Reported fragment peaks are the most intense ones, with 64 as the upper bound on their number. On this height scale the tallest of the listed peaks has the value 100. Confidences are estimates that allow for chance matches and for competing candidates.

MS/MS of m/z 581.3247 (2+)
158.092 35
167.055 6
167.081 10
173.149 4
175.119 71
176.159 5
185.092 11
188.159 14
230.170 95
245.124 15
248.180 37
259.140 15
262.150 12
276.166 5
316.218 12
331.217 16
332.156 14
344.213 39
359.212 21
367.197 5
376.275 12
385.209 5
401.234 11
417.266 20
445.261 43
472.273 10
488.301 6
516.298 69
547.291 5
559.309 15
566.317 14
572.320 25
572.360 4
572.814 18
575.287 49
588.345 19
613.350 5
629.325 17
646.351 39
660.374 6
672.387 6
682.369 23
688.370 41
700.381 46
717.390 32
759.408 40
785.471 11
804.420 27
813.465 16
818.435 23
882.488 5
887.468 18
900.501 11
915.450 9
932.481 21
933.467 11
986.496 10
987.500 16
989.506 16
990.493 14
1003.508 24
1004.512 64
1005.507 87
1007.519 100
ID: (tmt)-NTAPSLSSR (confidence 0.99)
Precursor mass error: -0.3 ppm
Intensity explained: 47%
Bond coverage: 8 of 8
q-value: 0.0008
Measured neutral mass: 1160.635 Da
Order taken from the database: none
Fragment ions: y1-NH3 at 158.092, y1 at 175.119, cleaved tag at 230.170, y2-NH3 at 245.124, y2 at 262.150, a1 at 316.218, y3-NH3 at 332.156, b1 at 344.213, internal-PSLS at 385.209, a2 at 417.266, b2 at 445.261, a3 at 488.301, b3 at 516.298, prec-H2O²⁺ at 572.320, prec-NH3²⁺ at 572.814, b4 at 613.350, y6-NH3 at 629.325, y6 at 646.351, a5 at 672.387, b5-H2O at 682.369, b5 at 700.381, y7 at 717.390, a6 at 785.471, b6 at 813.465, y8 at 818.435, b7-H2O at 882.488, b7 at 900.501

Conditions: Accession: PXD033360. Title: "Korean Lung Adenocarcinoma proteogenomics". Species: Homo sapiens. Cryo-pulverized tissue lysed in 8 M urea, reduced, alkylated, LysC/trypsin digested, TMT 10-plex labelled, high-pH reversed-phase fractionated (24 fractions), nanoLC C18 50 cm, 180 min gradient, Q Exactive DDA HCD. The sample: material: lung tissue; clinical group: never-smoker lung adenocarcinoma without EGFR or ALK alteration; extract: tryptic peptides, high-pH reversed-phase fraction, global proteome; fraction: 7. The peptides come from proteins digested with trypsin. Run on Q Exactive, fragmented with HCD.